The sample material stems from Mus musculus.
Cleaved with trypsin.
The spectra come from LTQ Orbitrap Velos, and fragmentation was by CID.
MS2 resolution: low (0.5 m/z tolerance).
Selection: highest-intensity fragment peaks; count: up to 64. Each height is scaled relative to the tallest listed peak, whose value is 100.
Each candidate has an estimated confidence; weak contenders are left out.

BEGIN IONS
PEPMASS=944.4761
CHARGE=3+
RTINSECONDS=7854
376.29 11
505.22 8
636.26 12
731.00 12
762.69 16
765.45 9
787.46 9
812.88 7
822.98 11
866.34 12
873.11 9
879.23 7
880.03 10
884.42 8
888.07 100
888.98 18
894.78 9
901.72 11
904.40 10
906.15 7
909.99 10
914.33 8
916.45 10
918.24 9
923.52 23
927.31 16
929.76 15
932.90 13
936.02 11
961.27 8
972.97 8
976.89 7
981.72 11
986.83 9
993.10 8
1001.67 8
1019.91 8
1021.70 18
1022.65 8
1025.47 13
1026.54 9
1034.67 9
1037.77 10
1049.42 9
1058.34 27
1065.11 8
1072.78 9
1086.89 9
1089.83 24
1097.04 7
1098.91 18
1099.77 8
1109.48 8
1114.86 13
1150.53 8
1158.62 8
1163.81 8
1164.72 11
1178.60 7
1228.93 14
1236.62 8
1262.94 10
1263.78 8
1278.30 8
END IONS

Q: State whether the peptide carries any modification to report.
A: Yes. Modification list: a TMT 6/10/11-plex tag on the N-terminus, N-ethylmaleimide on C13 and a TMT 6/10/11-plex tag on K19.

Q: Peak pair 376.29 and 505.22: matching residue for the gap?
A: Peak-to-peak difference 128.93; matches glutamate (E), residue mass 129.04.

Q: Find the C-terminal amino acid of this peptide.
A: Lysine, written K.

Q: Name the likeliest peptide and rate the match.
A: [TMT6plex]-SSQQDINFINFTC[Nethylmaleimide]LTEMEK[TMT6plex] (prob. 0.99)

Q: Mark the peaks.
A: 376.29: y(1), 505.22: y(2), 636.26: y(3), 762.69: b(11)^2+, 765.45: y(4), 812.88: b(12)^2+, 866.34: y(5), 888.07: b(6), 888.98: b(6) iso1, 927.31: b(13)^2+, 972.97: y(13)^2+, 1086.89: y(15)^2+, 1098.91: b(16)^2+, 1150.53: y(16)^2+, 1228.93: b(18)^2+

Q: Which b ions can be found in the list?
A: b6, b11, b12, b13, b16 and b18.